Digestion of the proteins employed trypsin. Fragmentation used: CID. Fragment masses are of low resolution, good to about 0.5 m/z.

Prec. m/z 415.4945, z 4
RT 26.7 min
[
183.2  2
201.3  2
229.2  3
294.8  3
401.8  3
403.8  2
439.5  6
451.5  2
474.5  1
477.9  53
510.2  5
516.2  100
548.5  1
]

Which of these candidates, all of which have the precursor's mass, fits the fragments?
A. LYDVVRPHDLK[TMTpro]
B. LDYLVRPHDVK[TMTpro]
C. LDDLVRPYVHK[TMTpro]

(C)
Matched fragment ions of the b and y series: 4 for A, 6 for B and 9 for C.

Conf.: confident
Explained peaks:
229.2,b2
294.8,y2^2
401.8,y7^3
451.5,y1
477.9,y9^3 or b8-18^2
516.2,y10^3